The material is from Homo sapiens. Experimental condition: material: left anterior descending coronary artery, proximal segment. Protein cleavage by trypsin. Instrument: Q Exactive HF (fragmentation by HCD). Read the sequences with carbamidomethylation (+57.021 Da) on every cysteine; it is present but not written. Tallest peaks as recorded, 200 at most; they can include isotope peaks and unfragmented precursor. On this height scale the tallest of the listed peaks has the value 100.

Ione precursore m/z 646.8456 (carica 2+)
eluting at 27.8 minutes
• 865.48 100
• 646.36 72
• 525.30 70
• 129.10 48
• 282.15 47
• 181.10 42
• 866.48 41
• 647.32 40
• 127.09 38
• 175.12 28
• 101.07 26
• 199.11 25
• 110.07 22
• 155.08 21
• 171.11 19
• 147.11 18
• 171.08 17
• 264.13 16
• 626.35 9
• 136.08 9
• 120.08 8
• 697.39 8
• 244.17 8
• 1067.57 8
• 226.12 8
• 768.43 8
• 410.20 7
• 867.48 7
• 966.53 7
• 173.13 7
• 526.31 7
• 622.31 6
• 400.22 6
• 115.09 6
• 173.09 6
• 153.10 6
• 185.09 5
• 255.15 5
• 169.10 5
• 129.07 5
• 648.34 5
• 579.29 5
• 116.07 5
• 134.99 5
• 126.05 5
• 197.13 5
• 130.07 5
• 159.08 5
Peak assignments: 147.11 [y1], 244.17 [y2], 525.30 [y5], 626.35 [y6], 697.39 [y7], 768.43 [y8], 865.48 [y9], 966.53 [y10], 1067.57 [y11], 129.07 [b2], 226.12 [b3], 129.10 [y1-H2O], 410.20 [b5-H2O], 101.07 [a2], 264.13 [int PPS-H2O], 282.15 [int PPS], 526.31 [y5 isotope], 866.48 [y9 isotope], 867.48 [y9 2nd isotope]
Interpretation: GAPTTPAATPPSPK 99%
Modified residues: none | Formula: C57H93N15O19 | Error: -0.4 ppm | Intensity explained: 51% | Bonds covered: 10 of 13 | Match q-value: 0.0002 | Residues whose order the peaks leave open: G1-A2, P10-S12